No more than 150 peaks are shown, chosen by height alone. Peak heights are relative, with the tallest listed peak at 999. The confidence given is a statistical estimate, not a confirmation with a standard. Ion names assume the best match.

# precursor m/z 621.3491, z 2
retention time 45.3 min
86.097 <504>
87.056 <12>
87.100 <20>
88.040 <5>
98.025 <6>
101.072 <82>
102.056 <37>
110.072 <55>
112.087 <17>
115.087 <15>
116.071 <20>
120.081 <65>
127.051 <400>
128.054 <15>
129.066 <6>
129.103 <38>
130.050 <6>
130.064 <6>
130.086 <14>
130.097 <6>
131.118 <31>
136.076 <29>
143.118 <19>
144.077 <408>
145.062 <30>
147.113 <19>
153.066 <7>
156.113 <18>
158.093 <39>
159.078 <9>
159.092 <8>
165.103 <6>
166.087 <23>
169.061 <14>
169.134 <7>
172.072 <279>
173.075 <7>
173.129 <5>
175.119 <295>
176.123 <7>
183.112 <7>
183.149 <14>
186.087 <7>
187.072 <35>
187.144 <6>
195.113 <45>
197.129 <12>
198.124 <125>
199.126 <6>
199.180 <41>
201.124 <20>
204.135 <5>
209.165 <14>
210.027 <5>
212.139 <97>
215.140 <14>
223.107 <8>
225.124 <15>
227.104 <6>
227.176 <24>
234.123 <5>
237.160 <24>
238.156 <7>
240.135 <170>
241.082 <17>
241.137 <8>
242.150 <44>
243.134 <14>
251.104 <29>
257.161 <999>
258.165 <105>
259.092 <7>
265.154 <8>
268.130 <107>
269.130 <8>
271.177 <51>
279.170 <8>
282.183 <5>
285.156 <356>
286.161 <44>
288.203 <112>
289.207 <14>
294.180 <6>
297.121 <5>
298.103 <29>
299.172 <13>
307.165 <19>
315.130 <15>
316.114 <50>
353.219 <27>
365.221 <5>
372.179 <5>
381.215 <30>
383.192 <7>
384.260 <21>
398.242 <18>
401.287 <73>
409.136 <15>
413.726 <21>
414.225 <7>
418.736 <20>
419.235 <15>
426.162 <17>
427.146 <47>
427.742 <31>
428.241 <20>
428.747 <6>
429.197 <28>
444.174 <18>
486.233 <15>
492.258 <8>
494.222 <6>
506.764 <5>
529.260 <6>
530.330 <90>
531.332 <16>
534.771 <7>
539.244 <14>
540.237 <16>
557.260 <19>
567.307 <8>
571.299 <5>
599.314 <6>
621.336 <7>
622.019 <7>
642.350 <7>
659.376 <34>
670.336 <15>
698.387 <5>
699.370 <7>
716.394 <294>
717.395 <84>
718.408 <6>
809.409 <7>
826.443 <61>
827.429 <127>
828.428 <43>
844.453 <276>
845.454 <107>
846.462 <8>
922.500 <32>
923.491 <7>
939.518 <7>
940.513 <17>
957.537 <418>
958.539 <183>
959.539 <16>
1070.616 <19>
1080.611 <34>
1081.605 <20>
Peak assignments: 175.119 (y1) | 288.203 (y2) | 401.287 (y3) | 530.330 (y4) | 659.376 (y5) | 716.394 (y6) | 844.453 (y7) | 957.537 (y8) | 1070.616 (y9) | 172.072 (b1) | 285.156 (b2) | 398.242 (b3) | 158.093 (y1-NH3) | 271.177 (y2-NH3) | 384.260 (y3-NH3) | 642.350 (y5-NH3) | 698.387 (y6-H2O) | 699.370 (y6-NH3) | 826.443 (y7-H2O) | 827.429 (y7-NH3) | 413.726 (y7-H2O²⁺) | 939.518 (y8-H2O) | 940.513 (y8-NH3) | 268.130 (b2-NH3) | 381.215 (b3-NH3) | 144.077 (a1) | 257.161 (a2) | 159.078 (GE-CO internal) | 169.061 (GE-H2O internal) | 186.087 (QG internal) | 187.072 (GE internal) | 199.180 (LL-CO internal) | 215.140 (EL-CO internal) | 225.124 (EL-H2O internal) | 227.176 (LL internal) | 241.082 (EE-H2O internal) | 242.150 (LQ internal) | 243.134 (EL internal) | 259.092 (EE internal) | 297.121 (QGE-H2O internal) | 298.103 (GEE-H2O internal) | 299.172 (LQG internal) | 315.130 (QGE internal) | 316.114 (GEE internal) | 372.179 (EEL internal) | 429.197 (GEEL internal) | 444.174 (QGEE internal) | 86.097 (immonium L/I) | 87.056 (immonium N) | 101.072 (immonium Q) | 102.056 (immonium E) | 112.087 (immonium R-NH3) | 87.100 (immonium L/I 13C) | 173.075 (b1 13C) | 176.123 (y1 13C) | 258.165 (a2 13C) | 269.130 (b2-NH3 13C) | 286.161 (b2 13C) | 289.207 (y2 13C) | 414.225 (y7-H2O²⁺ 13C) | 531.332 (y4 13C) | 717.395 (y6 13C) | 828.428 (y7-NH3 13C) | 845.454 (y7 13C) | 846.462 (y7 13C2) | 958.539 (y8 13C) | 959.539 (y8 13C2)
Suggested sequence: [+57.0215]-NLLQGEELLR (confidence 85%)
Chemical formula: C53H92N16O18 | Precursor error: +4.9 ppm | Share of listed intensity explained: 75% | Protein: Hypoxia-inducible factor 1-alpha (HIF1A, Q16665) | Taxon: Homo sapiens | Order taken from the database: none

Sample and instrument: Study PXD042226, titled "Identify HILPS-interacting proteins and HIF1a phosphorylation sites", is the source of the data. Taxon: Homo sapiens. The sample: material: in vitro kinase reaction (recombinant GST-HIF1a); treatment: kinase: PLK1 K82R (kinase-dead control). The peptides result from digestion with trypsin. The instrument was Q Exactive, and the fragmentation method was HCD.